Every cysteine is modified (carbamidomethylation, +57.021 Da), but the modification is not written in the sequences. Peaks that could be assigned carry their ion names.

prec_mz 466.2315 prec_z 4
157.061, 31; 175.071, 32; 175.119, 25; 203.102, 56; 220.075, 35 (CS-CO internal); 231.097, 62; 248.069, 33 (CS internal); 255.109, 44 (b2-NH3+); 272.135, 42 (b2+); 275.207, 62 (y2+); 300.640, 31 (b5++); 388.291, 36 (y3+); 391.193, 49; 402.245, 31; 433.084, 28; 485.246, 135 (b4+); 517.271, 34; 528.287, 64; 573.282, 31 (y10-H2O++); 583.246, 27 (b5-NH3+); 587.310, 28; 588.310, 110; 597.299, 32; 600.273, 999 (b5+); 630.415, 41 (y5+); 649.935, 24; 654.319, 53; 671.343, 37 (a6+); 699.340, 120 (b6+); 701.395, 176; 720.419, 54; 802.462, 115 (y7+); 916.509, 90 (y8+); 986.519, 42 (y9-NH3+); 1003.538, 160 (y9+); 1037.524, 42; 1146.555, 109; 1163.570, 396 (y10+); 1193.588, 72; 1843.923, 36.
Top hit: DRVNDVCSNGDELIKK, probability 99%
Mods: only the fixed ones; Molecular formula: C75H128N24O29S; Calculated monoisotopic mass: 1860.9000 Da; Precursor mass error: -1.7 ppm; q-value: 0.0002; Measured neutral mass: 1860.897 Da; Residues whose order the peaks leave open: D1-R2, V3-N4, G10-D11, E12-L13

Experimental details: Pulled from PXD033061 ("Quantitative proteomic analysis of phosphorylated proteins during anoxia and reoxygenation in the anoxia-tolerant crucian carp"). The sample under study is from Carassius carassius. Experimental condition: material: brain; extract: phosphopeptides (TiO2 enrichment). Enzyme: trypsin. The instrument used was Q Exactive.